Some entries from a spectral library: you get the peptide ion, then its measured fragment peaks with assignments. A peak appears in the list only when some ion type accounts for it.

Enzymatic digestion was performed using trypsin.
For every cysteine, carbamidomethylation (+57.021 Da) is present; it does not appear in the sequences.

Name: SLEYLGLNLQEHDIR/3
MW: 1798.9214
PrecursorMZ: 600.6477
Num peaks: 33
102.055 4 imm E
110.072 11 imm H
136.076 22 imm Y
143.118 9 internal-LG-CO
171.113 10 internal-LG
173.128 100 a_2
175.119 15 y_1
200.140 3 internal-LN-CO
201.123 40 b_2
215.140 3 internal-LE-CO
228.134 3 internal-LN
229.119 2 internal-DI
243.134 3 internal-LE
265.118 12 internal-EY-CO
285.156 9 internal-GLN
288.203 40 y_2
293.113 9 internal-EY
312.153 3 b_3-H2O
330.166 10 b_3
334.176 5 internal-YLG
398.238 3 internal-LGLN
403.230 5 y_3
512.763 10 y_8(2+)
540.289 10 y_4
597.815 14 y_10(2+)
654.353 6 y_11(2+)
669.330 13 y_5
780.362 4 y_6-NH3
797.388 22 y_6
910.471 15 y_7
1024.516 12 y_8
1137.593 3 y_9
1194.621 12 y_10
Match probability: 99%

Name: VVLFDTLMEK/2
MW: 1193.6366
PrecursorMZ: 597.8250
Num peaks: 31
120.081 31 imm F
129.102 15 y_1-H2O
130.086 9 y_1-NH3
147.113 11 y_1
171.149 100 a_2
185.164 9 internal-VL-CO
197.128 7 internal-TL-H2O
199.144 60 b_2
213.159 4 internal-VL
215.139 6 internal-TL
217.081 4 internal-DT
233.164 13 internal-LF-CO
258.144 11 y_2-H2O
261.158 5 internal-LF
263.101 4 internal-FD
276.155 10 y_2
312.154 6 internal-DTL-H2O
312.227 6 b_3
330.165 7 internal-DTL
346.140 6 internal-FDT-H2O
364.149 10 internal-FDT
376.184 5 internal-LFD
407.195 23 y_3
461.205 5 internal-DTLM
477.233 10 internal-LFDT
520.278 8 y_4
621.326 18 y_5
736.352 27 y_6
883.421 39 y_7
996.504 46 y_8
1095.567 6 y_9
Match probability: 99%

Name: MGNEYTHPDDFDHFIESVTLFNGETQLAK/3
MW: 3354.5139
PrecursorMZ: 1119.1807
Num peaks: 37
110.072 39 imm H
120.081 31 imm F
129.102 27 y_1-H2O
136.076 42 imm Y
147.112 29 y_1
187.144 12 internal-TL-CO
215.139 11 internal-TL
218.150 10 y_2
285.135 8 internal-HF
331.232 12 y_3
432.152 9 b_4
560.338 31 y_5
746.402 29 y_7
780.295 99 b_13(2+)
805.329 24 a_7
815.310 13 b_7-H2O
833.321 60 b_7
853.828 83 b_14(2+)
860.445 55 y_8
910.369 51 b_15(2+)
974.892 71 b_16(2+)
1007.513 77 y_9
1009.402 46 b_17-H2O(2+)
1018.406 35 b_17(2+)
1058.934 28 b_18-H2O(2+)
1059.432 40 b_18-NH3(2+)
1109.458 49 b_19-H2O(2+)
1113.507 10 prec-NH3(3+)
1166.498 22 b_20-NH3(2+)
1221.647 100 y_11
1262.101 30 y_22(2+)
1320.710 22 y_12
1330.627 10 y_23(2+)
1407.737 38 y_13
1422.516 33 b_12
1559.587 12 b_13
1649.861 10 y_15
Match probability: 99%